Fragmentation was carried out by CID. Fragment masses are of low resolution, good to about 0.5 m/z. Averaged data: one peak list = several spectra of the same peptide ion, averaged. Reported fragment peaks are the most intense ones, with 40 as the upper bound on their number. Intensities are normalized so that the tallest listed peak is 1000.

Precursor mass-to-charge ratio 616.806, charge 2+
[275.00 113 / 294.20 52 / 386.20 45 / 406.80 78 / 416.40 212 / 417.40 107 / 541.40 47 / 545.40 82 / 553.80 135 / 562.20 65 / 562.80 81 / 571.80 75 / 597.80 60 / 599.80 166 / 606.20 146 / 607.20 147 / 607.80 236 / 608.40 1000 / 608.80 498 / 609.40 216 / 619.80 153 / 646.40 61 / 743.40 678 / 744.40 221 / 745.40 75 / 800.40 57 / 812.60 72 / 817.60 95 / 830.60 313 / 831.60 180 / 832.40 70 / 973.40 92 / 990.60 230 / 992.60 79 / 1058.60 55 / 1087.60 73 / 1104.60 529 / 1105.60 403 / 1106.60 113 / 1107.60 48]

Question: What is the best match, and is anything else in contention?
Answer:
- KNC(cam)SPTEAAVR: near certain, 99%

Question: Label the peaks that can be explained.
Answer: {"y4": 416.40, "y5": 545.40, "y6": 646.40, "y7": 743.40, "y8": 830.60, "y9": 990.60, "y10": 1104.60, "b7": 817.60, "b10": 1058.60, "y8-H2O": 812.60, "y8-H2O²⁺": 406.80, "y10-NH3": 1087.60, "b3-NH3": 386.20, "b7-NH3": 800.40, "precursor-H2O²⁺": 607.80, "y7 iso1": 744.40, "y8 iso1": 831.60, "y10 iso1": 1105.60}

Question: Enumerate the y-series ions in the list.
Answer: y4, y5, y6, y7, y8, y9 and y10.